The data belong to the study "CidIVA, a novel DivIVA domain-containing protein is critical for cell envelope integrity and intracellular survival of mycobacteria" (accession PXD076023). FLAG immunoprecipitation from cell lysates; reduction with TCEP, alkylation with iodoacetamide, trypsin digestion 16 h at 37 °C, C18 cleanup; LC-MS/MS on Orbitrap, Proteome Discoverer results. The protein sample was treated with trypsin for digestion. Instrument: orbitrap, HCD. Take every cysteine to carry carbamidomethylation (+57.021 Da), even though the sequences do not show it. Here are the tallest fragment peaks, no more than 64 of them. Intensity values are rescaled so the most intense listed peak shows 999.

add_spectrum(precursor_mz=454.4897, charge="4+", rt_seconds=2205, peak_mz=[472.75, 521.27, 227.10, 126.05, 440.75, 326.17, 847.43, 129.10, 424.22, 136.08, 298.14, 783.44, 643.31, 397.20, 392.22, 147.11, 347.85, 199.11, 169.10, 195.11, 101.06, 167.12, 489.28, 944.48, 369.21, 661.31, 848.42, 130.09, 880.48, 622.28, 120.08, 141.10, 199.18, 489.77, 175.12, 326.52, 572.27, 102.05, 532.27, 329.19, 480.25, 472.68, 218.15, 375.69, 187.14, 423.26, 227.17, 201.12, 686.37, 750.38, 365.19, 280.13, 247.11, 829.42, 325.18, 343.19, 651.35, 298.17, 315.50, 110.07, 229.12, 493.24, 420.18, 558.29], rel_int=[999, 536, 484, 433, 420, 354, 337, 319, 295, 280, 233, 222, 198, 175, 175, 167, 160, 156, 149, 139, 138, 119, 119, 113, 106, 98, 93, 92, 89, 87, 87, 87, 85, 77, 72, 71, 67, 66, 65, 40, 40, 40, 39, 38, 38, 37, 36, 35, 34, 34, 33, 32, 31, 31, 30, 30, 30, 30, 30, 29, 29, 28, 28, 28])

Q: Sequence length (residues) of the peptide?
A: 16 residues long.

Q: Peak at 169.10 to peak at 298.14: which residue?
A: A difference of 129.04 is observed; it matches glutamine (Q) with deamidation, residue mass 129.04.

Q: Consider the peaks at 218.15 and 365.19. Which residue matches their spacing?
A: The separation is 147.04, consistent with methionine (M) with oxidation at residue mass 147.04.

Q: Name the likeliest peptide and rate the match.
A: APQ[Deamidated]VYTIPPPKEQM[Oxidation]AK, 0.99

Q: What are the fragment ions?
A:
- y1 +K, 147.11
- y2 +A, 218.15
- y3 +M[Oxidation], 365.19
- y4 +Q, 493.24
- y5 +E, 622.28
- y6 +K, 750.38
- y6 2+, 375.69
- y7 +P, 847.43
- y7 2+, 424.22
- y8 +P, 944.48
- y8 2+, 472.75
- y8 3+, 315.50
- y9 2+ +P, 521.27
- y9 3+, 347.85
- b2 +AP, 169.10
- b3 +Q[Deamidated], 298.14
- b4 +V, 397.20
- b6 +YT, 661.31
- y1-H2O, 129.10
- y1-NH3, 130.09
- y2-NH3, 201.12
- y5-CH4SO, 558.29
- y7-CH4SO, 783.44
- y7-H2O, 829.42
- y7-CH4SO 2+, 392.22
- y8-CH4SO 2+, 440.75
- b3-H2O, 280.13
- b6-H2O, 643.31
- a2, 141.10
- a4, 369.21
- int PP-CO, 167.12
- int PP, 195.11
- int PQ[Deamidated]-CO, 199.11
- int PQ[Deamidated], 227.10
- int Q[Deamidated]V, 229.12
- int PQ[Deamidated]V, 326.17
- imm. E, 102.05
- imm. Y, 136.08

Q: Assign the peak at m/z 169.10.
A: m/z: 169.10 | Ion: b2 | Description: the first 2 residues (AP), charge 1+

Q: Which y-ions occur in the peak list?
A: y1, y2, y3, y4, y5, y6, y7, y8 and y9.

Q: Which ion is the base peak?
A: That's y8 2+ at m/z 472.75, in other words the last 8 residues (PPKEQMAK), charge 2+.